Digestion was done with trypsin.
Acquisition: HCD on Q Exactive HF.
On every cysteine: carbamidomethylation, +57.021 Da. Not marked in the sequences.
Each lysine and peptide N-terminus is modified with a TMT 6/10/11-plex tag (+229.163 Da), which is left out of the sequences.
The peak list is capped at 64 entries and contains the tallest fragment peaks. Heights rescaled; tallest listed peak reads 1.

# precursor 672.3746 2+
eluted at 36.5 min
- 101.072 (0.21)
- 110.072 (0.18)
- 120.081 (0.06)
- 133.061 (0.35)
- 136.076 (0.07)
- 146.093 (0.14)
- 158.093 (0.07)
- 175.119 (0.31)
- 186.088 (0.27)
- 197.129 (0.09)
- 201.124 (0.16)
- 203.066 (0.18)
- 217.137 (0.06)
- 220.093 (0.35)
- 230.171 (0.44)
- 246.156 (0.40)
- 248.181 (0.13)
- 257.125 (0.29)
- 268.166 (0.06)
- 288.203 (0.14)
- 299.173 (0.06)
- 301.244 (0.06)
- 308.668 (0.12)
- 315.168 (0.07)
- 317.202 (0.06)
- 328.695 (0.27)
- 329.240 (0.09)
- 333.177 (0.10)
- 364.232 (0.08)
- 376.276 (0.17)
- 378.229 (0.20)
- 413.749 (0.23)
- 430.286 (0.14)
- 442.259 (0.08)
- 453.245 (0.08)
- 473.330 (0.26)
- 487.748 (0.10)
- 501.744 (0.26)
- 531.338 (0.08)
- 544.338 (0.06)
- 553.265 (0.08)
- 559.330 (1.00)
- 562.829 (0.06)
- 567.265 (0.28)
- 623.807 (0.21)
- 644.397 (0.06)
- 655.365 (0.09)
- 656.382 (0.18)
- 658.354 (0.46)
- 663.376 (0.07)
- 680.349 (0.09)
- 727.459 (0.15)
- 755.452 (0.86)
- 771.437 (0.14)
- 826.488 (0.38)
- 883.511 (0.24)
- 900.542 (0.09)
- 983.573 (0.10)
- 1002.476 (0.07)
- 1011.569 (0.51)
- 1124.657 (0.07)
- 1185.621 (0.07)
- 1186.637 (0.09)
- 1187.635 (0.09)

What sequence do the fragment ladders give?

In neutral form, the 2+ precursor at m/z 672.3746 has a mass of 1342.735 Da.

y series, C-terminal residue first, counted from water plus a proton (19.018):
y1 133.061: +114.043 = N
y2 220.093: +87.032 = S
y3 333.177: +113.084 = L/I
From the final y ion to the whole peptide (MH+): 1010.56 = an unassigned stretch

b ladder, starting at 1.007 for a proton, read from the N-terminus:
b1 317.202: +316.195 = S with the terminal +229.16
b2 430.286: +113.084 = L/I
b3 559.330: +129.044 = E
b4 656.382: +97.052 = P
b5 755.452: +99.070 = V
b6 826.488: +71.036 = A
b7 883.511: +57.023 = G
b8 1011.569: +128.058 = Q
b9 1124.657: +113.088 = L/I
Delta (MH+ - H2O - last b): 201.07 = a gap that fits N + S (order open)

The matched peptide is SLEPVAGQLSN, calculated mass 1342.730 Da. Note that the steps do not separate L from I.

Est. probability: 0.99
Explained peaks:
101.072	immonium Q
133.061	y1
203.066	y2-NH3
220.093	y2
230.171	whole tag
257.125	internal AGQ
268.166	internal PVA
299.173	internal GQL
315.168	y3-H2O
317.202	b1
333.177	y3
430.286	b2
453.245	internal PVAGQ
531.338	a3
559.330	b3
656.382	b4
727.459	a5
755.452	b5
826.488	b6
883.511	b7
983.573	a8
1011.569	b8
1124.657	b9